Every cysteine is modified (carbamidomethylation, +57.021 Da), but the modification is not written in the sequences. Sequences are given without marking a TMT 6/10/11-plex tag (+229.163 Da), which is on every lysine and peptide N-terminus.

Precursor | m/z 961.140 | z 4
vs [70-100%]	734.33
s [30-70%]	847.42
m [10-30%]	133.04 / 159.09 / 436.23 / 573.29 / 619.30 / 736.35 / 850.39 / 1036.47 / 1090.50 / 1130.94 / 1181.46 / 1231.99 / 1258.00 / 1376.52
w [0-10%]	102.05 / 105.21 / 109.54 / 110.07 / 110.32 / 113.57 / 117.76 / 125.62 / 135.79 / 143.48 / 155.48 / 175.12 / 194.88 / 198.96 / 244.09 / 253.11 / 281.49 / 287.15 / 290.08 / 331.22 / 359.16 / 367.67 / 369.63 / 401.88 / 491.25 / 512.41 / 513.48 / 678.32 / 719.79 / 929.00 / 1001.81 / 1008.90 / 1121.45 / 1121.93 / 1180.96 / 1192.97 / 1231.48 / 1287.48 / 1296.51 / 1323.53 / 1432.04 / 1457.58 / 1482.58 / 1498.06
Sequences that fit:
  TCQDINECETTN(+0.98)ECREDEMCWNYHGGFR (0.60)
  TCQDINECETTNECREDEMCWNYHGGFR picked at isotope +1 (0.25)
The 1 Da shift has two readings: isotope or deamidation.
From protein: EGF-like domain-containing protein (EFEMP1, A0ABI7VR07)
Taxon: Felis catus
Observed mass: 3840.531 Da
Marked peaks, taking the likeliest candidate:
102.05: Imm-E
110.07: Imm-H
133.04: Imm-C(cam)
159.09: Imm-W
175.12: y1
244.09: internal-QD
287.15: y5^2
290.08: internal-EC
331.22: b1
436.23: y4
491.25: b2
573.29: y5
619.30: b3
719.79: y11-H2O^2
734.33: b4
736.35: y6
847.42: b5
850.39: y7
1008.90: y15^2
1036.47: y8
1090.50: b7
1121.93: y17-H2O^2
1130.94: y17^2
1181.46: y18^2
1231.99: y19^2
1258.00: b18^2
1287.48: y20-H2O^2
1296.51: y20^2
1376.52: y21^2
1432.04: y22-H2O^2
1498.06: y23^2

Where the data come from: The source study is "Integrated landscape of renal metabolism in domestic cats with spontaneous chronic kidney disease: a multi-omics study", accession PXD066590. Source species: Felis catus. Experimental condition: material: kidney cortex. Digestion protease: trypsin. Acquired on Orbitrap Fusion Lumos.